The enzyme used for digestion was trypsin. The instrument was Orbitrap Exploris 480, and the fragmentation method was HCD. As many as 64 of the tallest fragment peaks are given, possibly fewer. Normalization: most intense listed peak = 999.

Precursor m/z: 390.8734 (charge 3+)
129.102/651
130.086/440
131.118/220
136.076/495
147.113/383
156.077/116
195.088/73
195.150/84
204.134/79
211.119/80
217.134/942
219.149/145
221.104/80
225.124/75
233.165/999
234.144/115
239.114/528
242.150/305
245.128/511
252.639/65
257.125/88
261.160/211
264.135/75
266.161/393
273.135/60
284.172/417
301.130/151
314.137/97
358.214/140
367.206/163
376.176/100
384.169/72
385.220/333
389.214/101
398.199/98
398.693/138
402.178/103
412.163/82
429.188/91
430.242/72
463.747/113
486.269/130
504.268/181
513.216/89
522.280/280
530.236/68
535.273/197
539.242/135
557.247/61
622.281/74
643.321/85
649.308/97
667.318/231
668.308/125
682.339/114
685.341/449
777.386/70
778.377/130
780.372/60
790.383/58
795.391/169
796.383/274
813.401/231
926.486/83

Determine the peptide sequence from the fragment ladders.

From precursor m/z 390.8734 and charge 3+, the neutral mass comes to 1169.598 Da.

y series from the C-terminal end, starting value H2O + H+ (19.018):
y1 147.113: +128.095 = K
y2 284.172: +137.059 = H
y3 385.220: +101.048 = T
y4 522.280: +137.060 = H
y5 685.341: +163.061 = Y
y6 813.401: +128.060 = Q
y7 926.486: +113.085 = L/I
What is left from the last y ion to MH+: 244.12 = possibly F + P, or L/I + M

Reading from the N-terminal end, the b series starts at a proton (1.007):
b2 245.128: +244.121 = possibly F + P, or L/I + M
b3 358.214: +113.086 = L/I
b4 486.269: +128.055 = Q

Sequence with mass gaps: <gap 244.121>LQYHTHK. Each L may be isoleucine.

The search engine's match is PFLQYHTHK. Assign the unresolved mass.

244.121: PF, 244.121 by calculation
The peptide's calculated mass is 1169.598 Da.

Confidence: very high
Peaks accounted for: y1-H2O (129.102) | y1-NH3 (130.086) | Imm-Y (136.076) | y1 (147.113) | internal HT-CO (211.119) | a2 (217.134) | internal HT-H2O (221.104) | internal FL-CO (233.165) | internal HT (239.114) | internal LQ (242.150) | b2 (245.128) | y4-H2O 2+ (252.639) | internal FL (261.160) | y2-H2O (266.161) | internal YH-CO (273.135) | y2 (284.172) | internal YH (301.130) | b3 (358.214) | y3-H2O (367.206) | internal HTH (376.176) | internal YHT-H2O (384.169) | y3 (385.220) | y6-H2O 2+ (398.199) | y6-NH3 2+ (398.693) | internal YHT (402.178) | internal QYH (429.188) | y7 2+ (463.747) | b4 (486.269) | y4-H2O (504.268) | y4 (522.280) | internal QYHT (530.236) | y5 (685.341) | y6-H2O (795.391) | y6 (813.401) | y7 (926.486)